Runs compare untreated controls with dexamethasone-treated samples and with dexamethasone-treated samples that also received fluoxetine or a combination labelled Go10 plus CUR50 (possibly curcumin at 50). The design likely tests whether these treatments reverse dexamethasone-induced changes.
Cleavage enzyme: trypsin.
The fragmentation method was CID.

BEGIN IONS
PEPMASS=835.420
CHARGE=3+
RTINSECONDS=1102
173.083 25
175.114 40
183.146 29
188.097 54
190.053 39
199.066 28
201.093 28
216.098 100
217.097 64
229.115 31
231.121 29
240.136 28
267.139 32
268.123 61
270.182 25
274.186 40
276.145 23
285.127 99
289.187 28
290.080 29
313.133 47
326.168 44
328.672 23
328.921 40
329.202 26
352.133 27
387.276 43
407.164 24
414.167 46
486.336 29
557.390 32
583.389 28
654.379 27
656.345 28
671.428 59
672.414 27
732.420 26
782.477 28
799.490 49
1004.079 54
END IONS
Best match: TNC[+58.0055]ELYEKLGEYGFQNAVLVR
How sure: 90%
Peak labels:
- y1+, 175.114
- a2+, 188.097
- b2-NH3+, 199.066
- b2+, 216.098
- y2+, 274.186
- y3+, 387.276
- GEYG internal, 407.164
- y4+, 486.336
- y5+, 557.390
- y6-NH3+, 654.379
- y6+, 671.428
- y7-NH3+, 782.477
- y7+, 799.490